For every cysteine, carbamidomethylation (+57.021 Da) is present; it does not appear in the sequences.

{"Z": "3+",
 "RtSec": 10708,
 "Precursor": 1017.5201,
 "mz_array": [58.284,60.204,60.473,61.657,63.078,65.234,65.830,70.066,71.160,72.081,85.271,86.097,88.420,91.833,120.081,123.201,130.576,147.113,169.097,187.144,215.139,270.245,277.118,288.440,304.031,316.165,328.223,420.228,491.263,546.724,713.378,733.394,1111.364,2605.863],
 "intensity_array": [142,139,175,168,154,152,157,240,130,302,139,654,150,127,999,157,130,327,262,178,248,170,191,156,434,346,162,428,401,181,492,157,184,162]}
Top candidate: TILWNGPAGVFEFPAFAGGSNALLEACIK, uncertain
Measured neutral mass: 3049.538 Da
Fragment annotation: 147.113: y1; 420.228: y3; 491.263: y4; 733.394: y6; 215.139: b2; 328.223: b3; 187.144: a2; 169.097: int PA; 277.118: int FE; 316.165: int FPA; 70.066: imm(P); 72.081: imm(V); 86.097: imm(L/I); 120.081: imm(F)

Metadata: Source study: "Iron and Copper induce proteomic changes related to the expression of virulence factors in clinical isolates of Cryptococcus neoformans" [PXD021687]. The sample analysed here came from Cryptococcus neoformans VNI. Sample conditions: strain: clinical isolate 2807 (VNI); material: cytoplasmic protein extract of yeast cells; medium: minimal medium. The proteins had been digested by trypsin. Instrument: Q Exactive HF.